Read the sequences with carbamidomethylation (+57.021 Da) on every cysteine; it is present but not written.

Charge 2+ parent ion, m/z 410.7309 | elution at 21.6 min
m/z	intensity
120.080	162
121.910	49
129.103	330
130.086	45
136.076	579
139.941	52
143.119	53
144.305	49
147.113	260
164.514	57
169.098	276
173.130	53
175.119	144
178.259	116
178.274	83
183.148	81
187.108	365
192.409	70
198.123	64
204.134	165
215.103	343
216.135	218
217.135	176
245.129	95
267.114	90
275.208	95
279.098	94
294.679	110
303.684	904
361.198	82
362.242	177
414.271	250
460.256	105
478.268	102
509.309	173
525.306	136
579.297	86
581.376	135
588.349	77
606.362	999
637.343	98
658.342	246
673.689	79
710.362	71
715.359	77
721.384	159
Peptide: VDPFSKK, high, 99%
Chemical formula: C38H61N9O11 | Precursor mass error: -2.2 ppm | Intensity explained: 60% | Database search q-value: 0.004
Interpreted peaks:
120.080	162	imm F
121.910	49	unknown
129.103	330	y1-H2O
130.086	45	y1-NH3
136.076	579	unknown
139.941	52	unknown
143.119	53	unknown
144.305	49	unknown
147.113	260	y1
164.514	57	unknown
169.098	276	unknown
173.130	53	unknown
175.119	144	unknown
178.259	116	unknown
178.274	83	unknown
183.148	81	unknown
187.108	365	a2
192.409	70	unknown
198.123	64	internal SK-H2O
204.134	165	unknown
215.103	343	b2
216.135	218	internal SK
217.135	176	internal PF-CO
245.129	95	internal PF
267.114	90	unknown
275.208	95	y2
279.098	94	unknown
294.679	110	y5-H2O^2
303.684	904	y5^2
361.198	82	y6^2
362.242	177	y3
414.271	250	unknown
460.256	105	internal PFSK
478.268	102	unknown
509.309	173	y4
525.306	136	unknown
579.297	86	unknown
581.376	135	unknown
588.349	77	y5-H2O
606.362	999	y5
637.343	98	unknown
658.342	246	unknown
673.689	79	unknown
710.362	71	unknown
715.359	77	unknown
721.384	159	y6

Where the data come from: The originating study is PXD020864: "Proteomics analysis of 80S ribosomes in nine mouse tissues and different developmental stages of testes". Biological source: Mus musculus. Sample conditions: material: testis; time: 4 weeks postnatal; extract: 80S ribosome (monosome) proteins. Protein cleavage by trypsin. The fragmentation method was HCD, and the measurements were made on Orbitrap Fusion Lumos.